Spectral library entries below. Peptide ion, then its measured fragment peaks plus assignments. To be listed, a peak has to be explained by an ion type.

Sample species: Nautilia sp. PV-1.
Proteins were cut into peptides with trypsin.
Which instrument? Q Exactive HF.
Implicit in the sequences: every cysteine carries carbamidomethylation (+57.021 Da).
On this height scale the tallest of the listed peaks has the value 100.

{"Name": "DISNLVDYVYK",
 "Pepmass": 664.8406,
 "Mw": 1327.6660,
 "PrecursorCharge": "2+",
 "ions": {"129.102": [7, "y1-H2O"],"130.086": [4, "y1-NH3"],"136.076": [7, "imm(Y)"],"147.113": [8, "y1"],"201.123": [100, "a2"],"202.082": [15, "int SN"],"229.118": [19, "b2"],"263.138": [3, "int YV"],"279.097": [3, "int DY"],"292.165": [3, "y2-H2O"],"298.139": [3, "b3-H2O"],"310.175": [19, "y2"],"315.166": [8, "int ISN"],"316.149": [3, "b3"],"378.165": [11, "int VDY"],"409.243": [7, "y3"],"412.182": [5, "b4-H2O"],"430.193": [3, "b4"],"491.248": [2, "int LVDY"],"543.275": [5, "b5"],"572.307": [15, "y4"],"687.333": [21, "y5"],"786.401": [29, "y6"],"899.485": [10, "y7"],"1013.527": [7, "y8"],"1083.535": [4, "y9-NH3"],"1100.560": [25, "y9"]}}
Conf.: confident, 99%

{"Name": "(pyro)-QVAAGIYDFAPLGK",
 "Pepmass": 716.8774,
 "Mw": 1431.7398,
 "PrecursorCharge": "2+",
 "ions": {"120.081": [6, "imm(F)"],"129.102": [8, "y1-H2O"],"130.086": [2, "y1-NH3"],"136.076": [11, "imm(Y)"],"143.118": [8, "int VA-CO"],"147.113": [5, "y1"],"171.113": [3, "int VA"],"183.113": [2, "a2"],"183.149": [14, "int PL-CO"],"186.123": [2, "y2-H2O"],"200.103": [9, "int AAG"],"204.134": [22, "y2"],"211.144": [11, "int PL"],"254.149": [8, "a3"],"268.165": [3, "int PLG"],"279.097": [2, "int YD"],"282.144": [46, "b3"],"317.218": [3, "y3"],"325.187": [15, "a4"],"353.181": [47, "b4"],"382.208": [11, "a5"],"396.260": [5, "y4-H2O"],"410.203": [78, "b5"],"414.270": [100, "y4"],"426.166": [5, "int YDF"],"485.307": [15, "y5"],"495.292": [9, "a6"],"523.286": [10, "b6"],"632.375": [15, "y6"],"686.354": [2, "b7"],"747.401": [20, "y7"],"910.466": [59, "y8"],"1023.545": [5, "y9"],"1080.572": [18, "y10"]}}
Conf.: confident, 99%